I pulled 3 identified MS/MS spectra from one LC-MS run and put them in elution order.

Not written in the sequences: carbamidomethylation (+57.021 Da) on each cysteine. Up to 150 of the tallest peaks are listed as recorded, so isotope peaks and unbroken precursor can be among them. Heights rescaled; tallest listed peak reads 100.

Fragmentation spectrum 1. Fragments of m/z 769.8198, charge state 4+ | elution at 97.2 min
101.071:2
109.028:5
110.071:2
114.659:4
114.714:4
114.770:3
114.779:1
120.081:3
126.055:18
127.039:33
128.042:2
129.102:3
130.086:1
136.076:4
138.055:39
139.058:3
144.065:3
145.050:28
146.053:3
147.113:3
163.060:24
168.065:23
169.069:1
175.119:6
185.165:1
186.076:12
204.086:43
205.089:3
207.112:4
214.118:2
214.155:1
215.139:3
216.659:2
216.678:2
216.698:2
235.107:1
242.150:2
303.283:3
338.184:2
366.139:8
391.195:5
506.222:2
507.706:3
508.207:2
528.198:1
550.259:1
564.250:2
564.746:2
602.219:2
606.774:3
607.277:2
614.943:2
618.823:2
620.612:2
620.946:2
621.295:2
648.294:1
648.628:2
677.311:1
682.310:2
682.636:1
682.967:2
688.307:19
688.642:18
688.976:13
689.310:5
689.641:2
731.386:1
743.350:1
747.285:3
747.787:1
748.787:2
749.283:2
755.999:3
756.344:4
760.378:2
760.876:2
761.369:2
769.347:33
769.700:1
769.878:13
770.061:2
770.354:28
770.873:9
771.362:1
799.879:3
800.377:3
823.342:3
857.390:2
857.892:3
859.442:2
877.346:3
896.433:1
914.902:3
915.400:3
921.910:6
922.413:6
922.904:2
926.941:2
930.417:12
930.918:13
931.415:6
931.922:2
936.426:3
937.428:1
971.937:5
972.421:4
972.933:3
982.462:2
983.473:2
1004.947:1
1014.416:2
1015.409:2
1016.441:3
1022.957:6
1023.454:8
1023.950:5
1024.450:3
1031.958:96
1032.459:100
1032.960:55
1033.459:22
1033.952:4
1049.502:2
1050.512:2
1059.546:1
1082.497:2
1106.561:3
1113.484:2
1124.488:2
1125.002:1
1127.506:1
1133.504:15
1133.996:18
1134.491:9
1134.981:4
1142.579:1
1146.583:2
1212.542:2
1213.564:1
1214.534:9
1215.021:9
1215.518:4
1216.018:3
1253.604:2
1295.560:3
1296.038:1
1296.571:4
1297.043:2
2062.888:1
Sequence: SFDDHFQHLLN(+1216.42)DSER
Confidence: 90%
Intensity explained: 59% | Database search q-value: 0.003 | Protein match: Glypican-1 (GPC1, P35052)
Annotated peaks: 101.07 = imm Q, 110.07 = imm H, 120.08 = imm F, 138.06 = HexNAc fragment oxonium, 139.06 = HexNAc fragment oxonium M+1, 144.07 = HexNAc fragment oxonium, 168.07 = HexNAc-2H2O oxonium, 169.07 = HexNAc-2H2O oxonium M+1, 175.12 = y_1, 186.08 = HexNAc-H2O oxonium, 204.09 = HexNAc oxonium, 205.09 = HexNAc oxonium M+1, 207.11 = a_2, 235.11 = b_2, 366.14 = HexHexNAc oxonium, 391.20 = y_3, 506.22 = y_4, 507.71 = b_8^2, 508.21 = b_8^2 M+1, 528.20 = Hex2HexNAc oxonium, 564.25 = b_9^2, 564.75 = b_9^2 M+1, 602.22 = b_5, 620.61 = Y0^3, 620.95 = Y0^3 M+1, 621.30 = y_10-NH3^2, 688.31 = Y1^3, 688.64 = Y1^3 M+1, 688.98 = Y1^3 M+2, 689.31 = Y1^3 M+3, 756.00 = Y2^3, 877.35 = b_7, 930.42 = Y0^2, 930.92 = Y0^2 M+1, 931.42 = Y0^2 M+2, 931.92 = Y0^2 M+3, 1014.42 = b_8, 1031.96 = Y1^2, 1032.46 = Y1^2 M+1, 1032.96 = Y1^2 M+2, 1033.46 = Y1^2 M+3, 1127.51 = b_9, 1133.50 = Y2^2, 1134.00 = Y2^2 M+1, 1134.49 = Y2^2 M+2, 1214.53 = Y3^2, 1295.56 = Y4^2, 2062.89 = Y1

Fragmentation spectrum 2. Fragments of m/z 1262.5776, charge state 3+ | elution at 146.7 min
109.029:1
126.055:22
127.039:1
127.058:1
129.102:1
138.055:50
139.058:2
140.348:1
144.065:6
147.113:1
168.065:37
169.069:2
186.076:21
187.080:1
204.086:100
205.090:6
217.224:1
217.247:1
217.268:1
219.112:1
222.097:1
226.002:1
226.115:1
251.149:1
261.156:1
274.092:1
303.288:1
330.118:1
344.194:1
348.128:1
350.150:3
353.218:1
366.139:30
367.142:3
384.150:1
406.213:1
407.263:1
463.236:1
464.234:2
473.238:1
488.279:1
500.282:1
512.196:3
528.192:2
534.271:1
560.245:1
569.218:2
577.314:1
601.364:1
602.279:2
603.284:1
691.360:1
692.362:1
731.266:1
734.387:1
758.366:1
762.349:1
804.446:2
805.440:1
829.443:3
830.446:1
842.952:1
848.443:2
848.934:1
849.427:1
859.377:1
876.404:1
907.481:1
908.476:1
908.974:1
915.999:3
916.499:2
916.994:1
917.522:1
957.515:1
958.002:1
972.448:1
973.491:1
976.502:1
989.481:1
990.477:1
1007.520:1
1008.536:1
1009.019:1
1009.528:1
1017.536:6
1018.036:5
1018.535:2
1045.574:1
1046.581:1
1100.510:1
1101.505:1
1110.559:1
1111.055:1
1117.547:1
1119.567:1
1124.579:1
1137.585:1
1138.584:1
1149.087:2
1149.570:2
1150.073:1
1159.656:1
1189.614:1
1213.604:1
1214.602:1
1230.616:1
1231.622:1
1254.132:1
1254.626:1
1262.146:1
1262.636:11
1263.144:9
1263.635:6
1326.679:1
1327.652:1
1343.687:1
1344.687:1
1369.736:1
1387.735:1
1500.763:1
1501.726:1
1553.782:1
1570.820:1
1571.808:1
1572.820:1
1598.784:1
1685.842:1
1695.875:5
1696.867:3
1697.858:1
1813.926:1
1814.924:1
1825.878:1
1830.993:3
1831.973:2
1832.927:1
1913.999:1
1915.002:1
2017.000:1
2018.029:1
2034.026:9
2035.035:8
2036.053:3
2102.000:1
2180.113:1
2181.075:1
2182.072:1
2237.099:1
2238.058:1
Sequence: FAMLANNNLQILNINK carrying about 1955 Da of N-glycan of unsettled composition
Confidence: 90%
Annotated peaks: 129.10 = y_1-H2O, 138.06 = HexNAc fragment oxonium, 139.06 = HexNAc fragment oxonium M+1, 144.07 = HexNAc fragment oxonium, 168.07 = HexNAc-2H2O oxonium, 169.07 = HexNAc-2H2O oxonium M+1, 186.08 = HexNAc-H2O oxonium, 187.08 = HexNAc-H2O oxonium M+1, 204.09 = HexNAc oxonium, 205.09 = HexNAc oxonium M+1, 350.15 = b_3, 366.14 = HexHexNAc oxonium, 367.14 = HexHexNAc oxonium M+1, 528.19 = Hex2HexNAc oxonium, 534.27 = b_5, 916.00 = Y0^2, 916.50 = Y0^2 M+1, 916.99 = Y0^2 M+2, 1017.54 = Y1^2, 1018.04 = Y1^2 M+1, 1018.54 = Y1^2 M+2, 1117.55 = b_10, 1230.62 = b_11, 1231.62 = b_11 M+1, 1343.69 = b_12, 1344.69 = b_12 M+1, 1570.82 = b_14, 1830.99 = Y0

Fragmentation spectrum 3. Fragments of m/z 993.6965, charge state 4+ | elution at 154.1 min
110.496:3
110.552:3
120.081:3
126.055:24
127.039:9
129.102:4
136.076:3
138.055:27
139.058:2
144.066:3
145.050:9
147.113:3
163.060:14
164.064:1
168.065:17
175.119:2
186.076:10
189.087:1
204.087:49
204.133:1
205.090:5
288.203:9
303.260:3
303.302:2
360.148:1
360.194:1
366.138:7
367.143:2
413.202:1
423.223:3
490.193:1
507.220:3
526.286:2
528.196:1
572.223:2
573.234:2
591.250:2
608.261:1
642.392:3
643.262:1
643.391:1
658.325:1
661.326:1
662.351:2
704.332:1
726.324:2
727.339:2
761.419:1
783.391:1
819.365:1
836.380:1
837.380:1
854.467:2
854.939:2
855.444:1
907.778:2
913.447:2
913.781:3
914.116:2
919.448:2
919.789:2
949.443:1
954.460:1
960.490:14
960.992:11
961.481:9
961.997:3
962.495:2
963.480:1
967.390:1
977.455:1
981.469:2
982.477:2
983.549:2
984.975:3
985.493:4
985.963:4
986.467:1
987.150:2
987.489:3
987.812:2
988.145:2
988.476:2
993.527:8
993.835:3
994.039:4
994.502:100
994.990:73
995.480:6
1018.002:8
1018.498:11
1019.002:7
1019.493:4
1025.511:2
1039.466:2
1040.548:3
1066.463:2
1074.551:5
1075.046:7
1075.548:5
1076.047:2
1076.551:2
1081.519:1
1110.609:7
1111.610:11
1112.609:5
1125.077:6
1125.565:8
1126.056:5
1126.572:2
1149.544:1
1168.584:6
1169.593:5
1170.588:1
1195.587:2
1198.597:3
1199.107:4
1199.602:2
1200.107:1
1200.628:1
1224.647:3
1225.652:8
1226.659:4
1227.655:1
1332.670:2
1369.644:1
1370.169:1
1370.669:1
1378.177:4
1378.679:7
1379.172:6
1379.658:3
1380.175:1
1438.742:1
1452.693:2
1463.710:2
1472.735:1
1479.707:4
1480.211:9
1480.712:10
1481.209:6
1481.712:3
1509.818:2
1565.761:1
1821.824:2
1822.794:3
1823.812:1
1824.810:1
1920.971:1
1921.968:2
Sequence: TSGN(+1216.42)FTIDPDGSGPLKPFVVYCDIR
Confidence: 90%
Intensity explained: 39% | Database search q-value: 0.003 | Protein match: Contactin-associated protein 1 (CNTNAP1, P78357)
Annotated peaks: 120.08 = imm F, 136.08 = imm Y, 138.06 = HexNAc fragment oxonium, 139.06 = HexNAc fragment oxonium M+1, 144.07 = HexNAc fragment oxonium, 168.07 = HexNAc-2H2O oxonium, 175.12 = y_1, 186.08 = HexNAc-H2O oxonium, 189.09 = b_2, 204.09 = HexNAc oxonium, 205.09 = HexNAc oxonium M+1, 288.20 = y_2, 360.15 = b_4, 366.14 = HexHexNAc oxonium, 367.14 = HexHexNAc oxonium M+1, 413.20 = y_6^2, 490.19 = b_5-NH3, 507.22 = b_5, 528.20 = Hex2HexNAc oxonium, 608.26 = b_6, 704.33 = b_7-NH3, 726.32 = y_5, 836.38 = b_8, 837.38 = b_8 M+1, 960.49 = y_17^2, 960.99 = y_17^2 M+1, 1018.00 = y_18^2, 1018.50 = y_18^2 M+1, 1019.00 = y_18^2 M+2, 1074.55 = y_19^2, 1075.05 = y_19^2 M+1, 1075.55 = y_19^2 M+2, 1076.05 = y_19^2 M+3, 1125.08 = y_20^2, 1168.58 = y_9, 1169.59 = y_9 M+1, 1170.59 = y_9 M+2, 1198.60 = y_21^2, 1199.11 = y_21^2 M+1, 1199.60 = y_21^2 M+2, 1200.11 = y_21^2 M+3, 1378.18 = Y0^2, 1378.68 = Y0^2 M+1, 1379.17 = Y0^2 M+2, 1479.71 = Y1^2, 1480.21 = Y1^2 M+1, 1480.71 = Y1^2 M+2, 1481.21 = Y1^2 M+3

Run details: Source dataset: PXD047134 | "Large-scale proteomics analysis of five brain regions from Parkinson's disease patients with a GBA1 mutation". The specimen is from Homo sapiens. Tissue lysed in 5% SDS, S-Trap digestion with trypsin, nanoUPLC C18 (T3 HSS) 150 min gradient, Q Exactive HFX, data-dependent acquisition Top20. Recorded for this sample: material: brain tissue; clinical group: idiopathic Parkinson's disease. Proteins were proteolysed with trypsin. Fragmented using HCD.